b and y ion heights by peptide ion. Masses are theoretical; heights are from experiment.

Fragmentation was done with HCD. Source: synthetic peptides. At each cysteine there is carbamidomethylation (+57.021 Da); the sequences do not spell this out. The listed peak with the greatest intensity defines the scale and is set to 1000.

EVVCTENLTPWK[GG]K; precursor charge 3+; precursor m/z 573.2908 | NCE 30
```text
- 147.1128; 50 = y1+
- 229.1183; 110 = b2+
- 328.1867; 20 = b3+
- 336.6950; 290 = y4++
- 387.2189; 40 = y5++
- 389.2507; 170 = y2+
- 488.2173; 20 = b4+
- 575.3300; 120 = y3+
- 589.2650; 20 = b5+
- 615.8275; 10 = y9++
- 672.3828; 1000 = y4+
- 695.8428; 40 = y10++
- 718.3076; 40 = b6+
- 745.3770; 20 = y11++
- 773.4304; 170 = y5+
- 832.3505; 100 = b7+
- 886.5145; 40 = y6+
- 945.4346; 40 = b8+
- 1000.5574; 30 = y7+
- 1129.6000; 10 = y8+
- 1230.6477; 10 = y9+
```

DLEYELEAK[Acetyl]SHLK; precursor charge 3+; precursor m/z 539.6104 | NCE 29
```text
- 147.1128; 70 = y1+
- 229.1183; 440 = b2+
- 260.1969; 70 = y2+
- 327.7003; 10 = y5++
- 358.1609; 90 = b3+
- 363.2189; 70 = y6++
- 397.2558; 60 = y3+
- 427.7402; 60 = y7++
- 484.2878; 480 = y4+
- 548.8035; 210 = y9++
- 630.3351; 730 = y10++
- 650.2668; 10 = b5+
- 654.3933; 230 = y5+
- 694.8564; 1000 = y11++
- 725.4304; 500 = y6+
- 751.3985; 20 = y12++
- 854.4730; 480 = y7+
- 967.5571; 410 = y8+
- 1096.5997; 130 = y9+
```

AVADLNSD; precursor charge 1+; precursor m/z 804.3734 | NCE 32
```text
- 171.1128; 510 = b2+
- 221.0768; 60 = y2+
- 242.1499; 170 = b3+
- 335.1198; 140 = y3+
- 357.1768; 1000 = b4+
- 470.2609; 210 = b5+
- 584.3038; 70 = b6+
- 671.3359; 100 = b7+
```